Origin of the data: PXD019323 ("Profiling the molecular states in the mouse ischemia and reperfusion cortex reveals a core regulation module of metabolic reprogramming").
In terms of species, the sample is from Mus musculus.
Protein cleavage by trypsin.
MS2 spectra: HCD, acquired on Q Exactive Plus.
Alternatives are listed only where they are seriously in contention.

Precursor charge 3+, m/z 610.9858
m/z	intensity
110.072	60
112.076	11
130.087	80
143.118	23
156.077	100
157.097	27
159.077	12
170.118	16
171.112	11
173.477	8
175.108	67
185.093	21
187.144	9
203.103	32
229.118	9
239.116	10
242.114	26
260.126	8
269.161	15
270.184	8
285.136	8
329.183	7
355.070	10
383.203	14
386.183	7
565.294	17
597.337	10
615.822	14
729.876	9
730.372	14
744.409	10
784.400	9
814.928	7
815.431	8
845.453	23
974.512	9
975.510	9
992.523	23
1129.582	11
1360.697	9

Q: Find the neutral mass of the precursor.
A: 1829.936 Da. Working: subtract the proton mass 1.00728 from the m/z, then multiply by 3.

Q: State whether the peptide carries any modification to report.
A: Yes, specifically hydroxyisobutyrylation on K12.

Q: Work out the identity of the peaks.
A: imm H 110.072, int(GI-CO) 143.118, y1 156.077, int(TG) 159.077, int(GI) 171.112, a2 175.108, b2-H2O 185.093, b2 203.103, int(VE) 229.118, int(TH) 239.116, b3-H2O 242.114, b3 260.126, y2 269.161, int(GIV) 270.184, int(HF) 285.136, int(K(hib)N) 329.183, y3 383.203, int(THF) 386.183, y8²⁺ 565.294, y4 597.337, y9²⁺ 615.822, y11²⁺ 729.876, y11²⁺ M+1 730.372, y5 744.409, y13²⁺ 814.928, y13²⁺ M+1 815.431, y6 845.453, y7-H2O 974.512, y7-H2O M+1 975.510, y7 992.523, y8 1129.582

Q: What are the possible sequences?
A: TTGIVETHFTFK(hib)NLH (0.90)

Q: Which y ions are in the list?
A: y1, y2, y3, y4, y5, y6, y7, y8, y9, y11 and y13.